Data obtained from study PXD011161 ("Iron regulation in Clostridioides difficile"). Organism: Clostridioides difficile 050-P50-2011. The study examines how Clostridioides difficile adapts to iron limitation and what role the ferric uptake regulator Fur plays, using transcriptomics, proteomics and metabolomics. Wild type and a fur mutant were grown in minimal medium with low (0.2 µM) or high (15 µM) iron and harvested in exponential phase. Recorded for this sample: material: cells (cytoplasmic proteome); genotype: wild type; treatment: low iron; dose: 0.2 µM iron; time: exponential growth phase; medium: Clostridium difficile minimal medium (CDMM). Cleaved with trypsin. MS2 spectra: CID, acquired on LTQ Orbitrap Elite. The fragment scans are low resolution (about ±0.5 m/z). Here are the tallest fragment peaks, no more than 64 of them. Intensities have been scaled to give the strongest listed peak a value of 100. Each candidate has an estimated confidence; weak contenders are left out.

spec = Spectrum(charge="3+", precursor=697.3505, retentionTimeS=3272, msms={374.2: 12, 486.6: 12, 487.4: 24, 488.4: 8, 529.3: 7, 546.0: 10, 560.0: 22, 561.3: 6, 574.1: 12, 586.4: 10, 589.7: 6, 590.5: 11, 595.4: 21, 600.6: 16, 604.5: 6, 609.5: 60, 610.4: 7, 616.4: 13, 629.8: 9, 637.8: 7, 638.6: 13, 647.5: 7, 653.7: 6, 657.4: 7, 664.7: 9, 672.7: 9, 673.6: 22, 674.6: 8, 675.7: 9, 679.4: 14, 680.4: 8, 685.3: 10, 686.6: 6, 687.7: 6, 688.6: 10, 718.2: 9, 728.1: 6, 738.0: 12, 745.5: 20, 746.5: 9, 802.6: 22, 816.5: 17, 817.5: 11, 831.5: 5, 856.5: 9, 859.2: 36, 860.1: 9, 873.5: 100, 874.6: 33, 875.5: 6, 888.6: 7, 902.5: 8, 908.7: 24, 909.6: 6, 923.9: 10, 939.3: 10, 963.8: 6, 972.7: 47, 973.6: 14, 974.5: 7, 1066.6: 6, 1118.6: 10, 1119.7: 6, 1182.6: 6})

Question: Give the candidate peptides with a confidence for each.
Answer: AKEAEQAGADFVGAEELVQK
Match probability: 0.99
Lower-ranked matches: none

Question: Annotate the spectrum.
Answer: y3 at 374.2, y4 at 487.4, y5 at 616.4, y6 at 745.5, y7 at 816.5, y8 at 873.5, b5 at 529.3, b6 at 657.4, b11 at 1118.6, b11++ at 560.0, b12++ at 609.5, b13++ at 637.8, b15++ at 738.0, b16++ at 802.6, b17++ at 859.2, b18++ at 908.7, b19++ at 972.7, b9 or y8-NH3 at 856.5, y4 iso1 at 488.4, y6 iso1 at 746.5, y7 iso1 at 817.5, y8 iso1 at 874.6

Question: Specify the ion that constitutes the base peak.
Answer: The peak at m/z 873.5 is y8: the last 8 residues (GAEELVQK), charge 1+.

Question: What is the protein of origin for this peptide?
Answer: Large ribosomal subunit protein uL1 (rplA, Q18CE9), residues 84 to 103.

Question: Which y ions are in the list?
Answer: y3, y4, y5, y6, y7 and y8.

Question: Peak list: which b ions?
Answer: b5, b6, b11, b12, b13, b15, b16, b17, b18 and b19.